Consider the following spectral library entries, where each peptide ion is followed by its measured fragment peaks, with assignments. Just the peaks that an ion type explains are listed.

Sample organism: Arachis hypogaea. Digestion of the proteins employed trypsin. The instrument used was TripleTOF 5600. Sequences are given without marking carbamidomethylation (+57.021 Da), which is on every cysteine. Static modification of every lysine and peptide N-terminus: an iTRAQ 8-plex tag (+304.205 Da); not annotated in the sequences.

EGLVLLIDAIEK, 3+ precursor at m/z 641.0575
199.180:101 int. LL-CO
227.175:59 int. LL
451.313:385 y1
455.280:66 int. LLID
491.268:260 b2
562.352:96 y2-H2O
576.361:221 a3
580.351:333 y2
604.354:798 b3
675.427:92 y3-H2O
693.448:66 y3
703.420:999 b4
764.488:85 y4
816.506:757 b5
879.507:104 y5
929.597:304 b6
P(correct): 99%

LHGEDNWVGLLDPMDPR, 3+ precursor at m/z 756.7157
110.073:111 imm. H
159.090:140 imm. W
175.118:192 y1
255.148:95 y2-NH3
272.173:999 y2
390.303:44 a1
416.140:44 int. GEDN
418.291:237 b1
428.723:65 b5^2
527.350:66 a2
555.360:87 b2
598.262:52 y5-NH3
615.280:200 y5
656.818:44 b9^2
730.309:82 y6
741.422:73 b4
843.391:44 y7
856.440:84 b5
970.467:300 b6
1013.481:69 y9
1112.555:67 y10
1128.559:113 a7
1156.568:110 b7
P(correct): 99%

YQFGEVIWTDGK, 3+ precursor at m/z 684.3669
305.213:603 whole tag
451.323:999 y1
468.278:549 b1
508.341:562 y2
596.341:504 b2
623.367:558 y3
724.419:396 y4
792.431:644 y11^2
910.486:346 y5
1028.532:689 b6
P(correct): 99%